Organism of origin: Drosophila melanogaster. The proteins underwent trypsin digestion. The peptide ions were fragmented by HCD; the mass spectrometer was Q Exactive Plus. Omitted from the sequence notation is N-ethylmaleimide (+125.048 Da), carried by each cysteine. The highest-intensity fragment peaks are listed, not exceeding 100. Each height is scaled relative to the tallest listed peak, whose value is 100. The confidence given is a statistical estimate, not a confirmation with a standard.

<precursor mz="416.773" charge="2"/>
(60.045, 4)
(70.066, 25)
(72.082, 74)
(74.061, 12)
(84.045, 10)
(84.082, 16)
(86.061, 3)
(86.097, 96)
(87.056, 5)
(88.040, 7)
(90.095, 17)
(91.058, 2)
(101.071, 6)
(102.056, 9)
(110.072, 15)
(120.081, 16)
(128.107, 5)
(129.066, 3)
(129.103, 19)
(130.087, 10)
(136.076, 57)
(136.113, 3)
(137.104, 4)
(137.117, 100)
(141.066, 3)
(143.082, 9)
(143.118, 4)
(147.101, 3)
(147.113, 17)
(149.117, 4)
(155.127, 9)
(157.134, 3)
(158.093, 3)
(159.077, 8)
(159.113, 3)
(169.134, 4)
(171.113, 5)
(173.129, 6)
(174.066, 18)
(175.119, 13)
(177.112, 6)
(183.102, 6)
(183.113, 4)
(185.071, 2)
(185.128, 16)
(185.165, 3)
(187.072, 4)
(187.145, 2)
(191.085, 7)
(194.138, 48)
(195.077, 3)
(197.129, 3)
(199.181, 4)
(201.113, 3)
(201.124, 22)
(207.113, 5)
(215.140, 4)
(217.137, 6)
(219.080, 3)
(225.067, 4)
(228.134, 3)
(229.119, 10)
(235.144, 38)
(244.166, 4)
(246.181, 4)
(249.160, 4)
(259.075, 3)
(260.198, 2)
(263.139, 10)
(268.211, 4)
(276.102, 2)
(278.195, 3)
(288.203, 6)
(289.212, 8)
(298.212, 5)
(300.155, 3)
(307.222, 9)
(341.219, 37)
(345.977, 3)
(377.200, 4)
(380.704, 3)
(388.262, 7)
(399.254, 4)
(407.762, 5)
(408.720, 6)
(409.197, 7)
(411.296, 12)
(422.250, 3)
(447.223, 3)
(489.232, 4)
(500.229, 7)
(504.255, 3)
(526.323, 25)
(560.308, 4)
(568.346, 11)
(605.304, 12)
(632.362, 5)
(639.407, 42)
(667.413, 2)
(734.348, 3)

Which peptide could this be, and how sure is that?
- GK[Label:13C(6)15N(2)]LDIIR[Label:13C(6)15N(4)] [high]

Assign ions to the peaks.
86.097 (imm. L/I); 88.040 (imm. D); 177.112 (b2-NH3); 185.128 (y1); 194.138 (b2); 289.212 (b3-H2O); 298.212 (y2); 307.222 (b3); 388.262 (y6^2+); 411.296 (y3); 422.250 (b4); 526.323 (y4); 639.407 (y5)

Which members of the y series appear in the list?
y1, y2, y3, y4, y5 and y6.